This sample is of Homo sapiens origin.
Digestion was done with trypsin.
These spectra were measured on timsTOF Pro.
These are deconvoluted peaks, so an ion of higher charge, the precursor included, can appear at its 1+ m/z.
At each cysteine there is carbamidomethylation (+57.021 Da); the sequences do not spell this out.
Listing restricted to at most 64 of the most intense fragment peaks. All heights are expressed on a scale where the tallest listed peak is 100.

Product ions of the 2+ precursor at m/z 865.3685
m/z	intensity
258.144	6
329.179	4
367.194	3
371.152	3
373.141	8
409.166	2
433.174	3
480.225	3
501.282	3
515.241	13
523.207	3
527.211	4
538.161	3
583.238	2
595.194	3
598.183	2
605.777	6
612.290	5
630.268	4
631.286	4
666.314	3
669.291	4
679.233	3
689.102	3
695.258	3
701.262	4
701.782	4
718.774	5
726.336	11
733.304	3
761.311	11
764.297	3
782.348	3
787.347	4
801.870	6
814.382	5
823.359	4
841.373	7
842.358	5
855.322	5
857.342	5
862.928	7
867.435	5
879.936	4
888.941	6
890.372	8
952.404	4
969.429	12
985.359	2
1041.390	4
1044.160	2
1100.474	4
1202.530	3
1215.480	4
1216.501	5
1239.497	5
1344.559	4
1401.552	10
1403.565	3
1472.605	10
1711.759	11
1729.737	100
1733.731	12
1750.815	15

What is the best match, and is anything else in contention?
  TGVAGEDMQDNSGTYGK (99%)

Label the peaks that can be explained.
367.194: y3 +YGK, 612.290: y6 +SGT, 726.336: y7 +N, 841.373: y8 +D, 969.429: y9 +Q, 1100.474: y10 +M, 1215.480: y11 +D, 1344.559: y12 +E, 1401.552: y13 +G, 1472.605: y14 +A, 258.144: b3 +TGV, 329.179: b4 +A, 515.241: b6 +GE, 630.268: b7 +D, 761.311: b8 +M, 823.359: y8-H2O, 952.404: y9-NH3

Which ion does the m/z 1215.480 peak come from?
Peak at m/z 1215.480, assigned y11: the last 11 residues (DMQDNSGTYGK), charge 1+.

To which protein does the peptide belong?
Protein kinase C delta type (PRKCD, Q05655), residues 320 to 336.

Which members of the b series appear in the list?
b3, b4, b6, b7 and b8.

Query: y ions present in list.
y3, y6, y7, y8, y9, y10, y11, y12, y13 and y14.